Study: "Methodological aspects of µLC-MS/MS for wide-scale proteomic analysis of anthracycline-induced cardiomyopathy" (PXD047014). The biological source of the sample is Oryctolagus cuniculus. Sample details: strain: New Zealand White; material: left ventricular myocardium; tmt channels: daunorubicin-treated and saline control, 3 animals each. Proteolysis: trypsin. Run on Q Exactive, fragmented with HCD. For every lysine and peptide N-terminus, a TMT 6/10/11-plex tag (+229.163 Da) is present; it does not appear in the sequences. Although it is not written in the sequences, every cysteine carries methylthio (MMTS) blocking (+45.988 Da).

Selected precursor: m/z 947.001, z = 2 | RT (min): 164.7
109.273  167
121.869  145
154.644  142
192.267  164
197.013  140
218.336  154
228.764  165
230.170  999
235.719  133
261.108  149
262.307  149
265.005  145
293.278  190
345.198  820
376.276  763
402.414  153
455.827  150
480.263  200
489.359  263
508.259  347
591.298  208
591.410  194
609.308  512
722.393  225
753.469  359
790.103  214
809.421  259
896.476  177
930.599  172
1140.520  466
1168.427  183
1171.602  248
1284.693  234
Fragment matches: 376.276 (y(1) +K); 489.359 (y(2) +L); 753.469 (y(4) +YT); 1171.602 (y(8)); 1284.693 (y(9) +L); 345.198 (b(1) +D); 508.259 (b(2) +Y); 609.308 (b(3) +T); 722.393 (b(4) +L); 809.421 (b(5) +S); 1140.520 (b(8) +SED); 591.298 (b(3)-H2O); 480.263 (a(2)); 230.170 (cleaved tag)
ID: DYTLSSEDYTLK (99%)
Elemental formula: C79[13C]8H135N15[15N]2O29
Monoisotopic mass: 1891.9821 Da
Share of listed intensity explained: 66%
Bond coverage: 8 of 11
From protein: Cathepsin D (A5HC45)
Species: Oryctolagus cuniculus
Precursor neutral mass: 1891.987 Da